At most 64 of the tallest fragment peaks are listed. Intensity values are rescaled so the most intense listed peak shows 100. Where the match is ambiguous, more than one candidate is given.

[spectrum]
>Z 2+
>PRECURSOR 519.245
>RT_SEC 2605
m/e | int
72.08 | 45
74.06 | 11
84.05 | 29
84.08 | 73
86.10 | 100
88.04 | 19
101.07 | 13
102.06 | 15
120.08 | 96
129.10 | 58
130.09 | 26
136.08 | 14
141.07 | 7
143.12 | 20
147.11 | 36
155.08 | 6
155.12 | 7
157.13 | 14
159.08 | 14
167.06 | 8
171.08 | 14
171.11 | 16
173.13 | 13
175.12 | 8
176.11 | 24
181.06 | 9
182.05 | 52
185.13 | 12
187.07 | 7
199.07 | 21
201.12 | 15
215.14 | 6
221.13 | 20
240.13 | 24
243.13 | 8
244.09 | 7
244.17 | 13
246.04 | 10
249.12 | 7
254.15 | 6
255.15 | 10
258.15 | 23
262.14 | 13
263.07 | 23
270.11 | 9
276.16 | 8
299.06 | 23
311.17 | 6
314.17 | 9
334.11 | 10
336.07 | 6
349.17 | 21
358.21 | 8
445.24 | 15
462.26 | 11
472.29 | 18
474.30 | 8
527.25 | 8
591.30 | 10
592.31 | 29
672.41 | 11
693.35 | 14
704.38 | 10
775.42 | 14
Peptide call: DM(ox)ALELSDK 0.99
Modified residues: oxidation on M2 | Monoisotopic mass: 1036.4747 Da | Explained intensity: 41% | Backbone bonds with an ion: 7 of 8 | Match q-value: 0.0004 | Organism: Mycolicibacterium smegmatis | Measured neutral mass: 1036.475 Da
Fragment annotation: 147.11 y1, 262.14 y2, 349.17 y3, 462.26 y4, 591.30 y5, 704.38 y6, 775.42 y7, 263.07 b2, 334.11 b3, 129.10 y1-H2O, 130.09 y1-NH3, 199.07 b2-CH4SO, 270.11 b3-CH4SO, 88.04 a1, 314.17 internal-ALE, 84.05 imm. E-H2O, 84.08 imm. K-NH3, 86.10 imm. L/I, 102.06 imm. E

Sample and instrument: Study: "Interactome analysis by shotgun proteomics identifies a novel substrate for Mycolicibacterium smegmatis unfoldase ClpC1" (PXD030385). Sample from Mycolicibacterium smegmatis MC2 155. Digestion of the proteins employed trypsin. Measurements were performed with Q Exactive as the instrument.